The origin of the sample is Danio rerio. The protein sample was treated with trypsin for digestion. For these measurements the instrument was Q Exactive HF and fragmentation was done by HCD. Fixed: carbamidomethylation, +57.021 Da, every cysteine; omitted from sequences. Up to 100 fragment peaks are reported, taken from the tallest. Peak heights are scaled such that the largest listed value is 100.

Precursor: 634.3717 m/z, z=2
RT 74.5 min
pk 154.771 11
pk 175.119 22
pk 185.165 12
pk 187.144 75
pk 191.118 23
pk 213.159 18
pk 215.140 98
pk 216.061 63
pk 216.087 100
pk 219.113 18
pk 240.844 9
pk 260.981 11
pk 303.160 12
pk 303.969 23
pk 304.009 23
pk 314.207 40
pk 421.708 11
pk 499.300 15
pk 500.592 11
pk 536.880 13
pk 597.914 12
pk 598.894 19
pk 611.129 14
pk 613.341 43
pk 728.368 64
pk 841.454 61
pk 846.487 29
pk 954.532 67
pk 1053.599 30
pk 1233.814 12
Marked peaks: 175.119 = y1+ +R, 499.300 = y4+ +PNI, 613.341 = y5+ +N, 728.368 = y6+ +D, 841.454 = y7+ +L, 954.532 = y8+ +L, 1053.599 = y9+ +V, 215.140 = b2+ +TL, 314.207 = b3+ +V, 187.144 = a2+, 185.165 = int LV-CO, 213.159 = int LV
Peptide: TLVLLDNPNIR 0.99
Elemental formula: C56H98N16O17
Precursor error: -0.6 ppm
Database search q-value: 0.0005
Source protein: Dolichyl-diphosphooligosaccharide--protein glycosyltransferase 48 kDa subunit (ddost, Q6NYS8)
Protein positions: 32-42
Species: Danio rerio
Observed mass: 1266.729 Da
Residues whose order the peaks leave open: T1-L2, P8-I10